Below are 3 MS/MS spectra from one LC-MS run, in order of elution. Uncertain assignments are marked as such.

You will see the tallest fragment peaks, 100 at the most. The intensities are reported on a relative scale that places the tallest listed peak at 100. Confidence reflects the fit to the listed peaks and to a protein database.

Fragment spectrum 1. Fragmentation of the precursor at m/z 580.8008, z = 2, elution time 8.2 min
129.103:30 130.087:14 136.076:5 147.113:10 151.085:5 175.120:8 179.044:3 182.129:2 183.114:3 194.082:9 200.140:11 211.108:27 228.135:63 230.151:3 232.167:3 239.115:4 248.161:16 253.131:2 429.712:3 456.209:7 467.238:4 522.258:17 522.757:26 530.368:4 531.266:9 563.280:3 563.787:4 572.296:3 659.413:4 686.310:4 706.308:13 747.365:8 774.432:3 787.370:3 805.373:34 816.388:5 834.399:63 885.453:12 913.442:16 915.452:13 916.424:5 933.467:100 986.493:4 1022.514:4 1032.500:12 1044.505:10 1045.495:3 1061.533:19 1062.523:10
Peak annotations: 147.113 y1 +K, 248.161 y2 +T, 456.209 y4 +GE(+21.98), 747.365 y6 +YK, 834.399 y7 +S, 933.467 y8 +V, 467.238 y8(2+), 1061.533 y9 +Q, 531.266 y9(2+), 228.135 b2 +VQ, 913.442 b8, 129.103 y1-H2O, 130.087 y1-NH3, 230.151 y2-H2O, 816.388 y7-H2O, 915.452 y8-H2O, 1044.505 y9-NH3, 522.258 y9-H2O(2+), 522.757 y9-NH3(2+), 211.108 b2-NH3, 200.140 a2, 136.076 imm Y
Call: VQVSYKGETK plus a sodium ion in place of a proton (+21.982 Da), site not determined, high

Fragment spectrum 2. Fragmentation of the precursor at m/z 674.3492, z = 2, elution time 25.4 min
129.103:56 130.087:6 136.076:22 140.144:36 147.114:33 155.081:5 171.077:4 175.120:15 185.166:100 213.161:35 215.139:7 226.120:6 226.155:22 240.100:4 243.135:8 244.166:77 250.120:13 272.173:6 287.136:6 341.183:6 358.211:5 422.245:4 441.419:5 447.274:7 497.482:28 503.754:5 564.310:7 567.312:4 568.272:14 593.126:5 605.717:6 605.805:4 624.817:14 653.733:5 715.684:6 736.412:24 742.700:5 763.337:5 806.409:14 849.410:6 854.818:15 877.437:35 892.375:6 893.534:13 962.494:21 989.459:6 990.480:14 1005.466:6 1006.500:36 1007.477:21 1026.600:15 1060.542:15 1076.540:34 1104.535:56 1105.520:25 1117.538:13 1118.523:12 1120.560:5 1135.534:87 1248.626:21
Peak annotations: none
Call: unidentified

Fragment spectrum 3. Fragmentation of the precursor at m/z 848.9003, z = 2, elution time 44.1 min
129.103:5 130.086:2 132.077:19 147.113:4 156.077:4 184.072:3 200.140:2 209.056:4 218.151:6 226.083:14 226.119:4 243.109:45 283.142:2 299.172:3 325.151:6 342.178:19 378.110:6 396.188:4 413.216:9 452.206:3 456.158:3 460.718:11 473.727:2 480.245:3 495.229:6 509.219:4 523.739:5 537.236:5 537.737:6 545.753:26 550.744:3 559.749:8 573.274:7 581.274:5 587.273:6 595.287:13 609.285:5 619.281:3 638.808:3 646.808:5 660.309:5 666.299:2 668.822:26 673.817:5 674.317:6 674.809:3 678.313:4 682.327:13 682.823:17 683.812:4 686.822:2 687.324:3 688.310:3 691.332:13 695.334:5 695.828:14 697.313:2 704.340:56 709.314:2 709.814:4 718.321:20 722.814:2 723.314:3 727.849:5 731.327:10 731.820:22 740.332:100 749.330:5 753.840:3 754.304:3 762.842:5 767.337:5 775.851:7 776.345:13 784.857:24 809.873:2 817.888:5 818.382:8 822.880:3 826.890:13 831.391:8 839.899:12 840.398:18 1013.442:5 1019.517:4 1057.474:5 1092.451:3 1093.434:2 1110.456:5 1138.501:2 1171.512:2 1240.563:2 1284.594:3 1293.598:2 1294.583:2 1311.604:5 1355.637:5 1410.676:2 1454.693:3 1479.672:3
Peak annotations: 147.113 y1 +K, 218.151 y2 +A, 718.321 y6, 1057.474 y9 +PQN, 1171.512 y10 +N, 1284.594 y11 +L, 1355.637 y12 +A, 678.313 y12(2+), 1454.693 y13 +V, 727.849 y13(2+), 243.109 b2 +NQ, 342.178 b3 +V, 413.216 b4 +A, 1479.672 b13, 129.103 y1-H2O, 130.086 y1-NH3, 200.140 y2-H2O, 226.083 b2-NH3, 325.151 b3-NH3, 396.188 b4-NH3, 839.899 p-H2O(2+), 840.398 p-NH3(2+), 299.172 int. QVA
Call: NQVALNPQNTVFDAK plus a calcium ion in place of two protons (+37.947 Da), site not determined, high

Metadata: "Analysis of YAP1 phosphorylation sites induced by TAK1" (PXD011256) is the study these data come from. Source species: Homo sapiens. Sample conditions: strain: HEK293T; material: cells; genotype: Flag-YAP with HA-TAK1 kinase-dead overexpression; extract: anti-Flag immunoprecipitate (YAP). Digested with trypsin. Fragment spectra were generated by HCD and measured on LTQ Orbitrap Elite.